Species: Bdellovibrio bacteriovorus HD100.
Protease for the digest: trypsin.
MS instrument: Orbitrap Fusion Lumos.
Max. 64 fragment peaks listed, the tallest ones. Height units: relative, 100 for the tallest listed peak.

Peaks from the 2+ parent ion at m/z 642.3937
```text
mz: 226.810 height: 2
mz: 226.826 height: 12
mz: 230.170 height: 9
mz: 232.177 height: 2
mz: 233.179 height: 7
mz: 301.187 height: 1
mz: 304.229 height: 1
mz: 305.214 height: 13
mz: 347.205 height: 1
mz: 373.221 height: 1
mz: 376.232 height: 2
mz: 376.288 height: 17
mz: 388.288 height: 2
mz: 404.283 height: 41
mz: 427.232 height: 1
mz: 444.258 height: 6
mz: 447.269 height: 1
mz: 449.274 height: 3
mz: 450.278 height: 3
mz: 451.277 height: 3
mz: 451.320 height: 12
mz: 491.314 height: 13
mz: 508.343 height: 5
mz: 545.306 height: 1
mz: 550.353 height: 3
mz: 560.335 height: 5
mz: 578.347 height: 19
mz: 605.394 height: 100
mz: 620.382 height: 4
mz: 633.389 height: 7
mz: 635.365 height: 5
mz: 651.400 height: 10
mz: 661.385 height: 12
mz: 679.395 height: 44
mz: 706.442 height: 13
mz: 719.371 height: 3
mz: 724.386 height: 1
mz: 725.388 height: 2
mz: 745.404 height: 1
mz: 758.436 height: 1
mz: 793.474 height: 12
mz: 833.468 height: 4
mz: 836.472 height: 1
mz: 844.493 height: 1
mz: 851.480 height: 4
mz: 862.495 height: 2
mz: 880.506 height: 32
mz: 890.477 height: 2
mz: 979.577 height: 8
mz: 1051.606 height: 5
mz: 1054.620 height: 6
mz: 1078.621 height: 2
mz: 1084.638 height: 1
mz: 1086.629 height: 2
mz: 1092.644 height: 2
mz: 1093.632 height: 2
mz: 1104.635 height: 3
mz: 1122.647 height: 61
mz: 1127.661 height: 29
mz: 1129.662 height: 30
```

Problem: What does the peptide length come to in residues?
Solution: 7 residues in total.

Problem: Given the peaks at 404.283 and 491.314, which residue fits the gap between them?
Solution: The separation is 87.031, consistent with serine (S) at residue mass 87.032.

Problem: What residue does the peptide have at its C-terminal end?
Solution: Lysine, written K.

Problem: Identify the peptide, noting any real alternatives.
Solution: [TMTpro]-VSSTPGK[TMTpro] (almost certain, 99%)

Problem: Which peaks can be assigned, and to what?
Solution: [(305.214, "cleaved tag"), (376.288, "a1"), (404.283, "b1"), (451.320, "y1"), (491.314, "b2"), (508.343, "y2"), (550.353, "a3"), (560.335, "b3-H2O"), (578.347, "b3"), (605.394, "y3"), (633.389, "precursor-H2O²⁺"), (651.400, "a4"), (661.385, "b4-H2O"), (679.395, "b4"), (706.442, "y4"), (758.436, "b5-H2O"), (793.474, "y5"), (833.468, "b6"), (862.495, "y6-H2O"), (880.506, "y6")]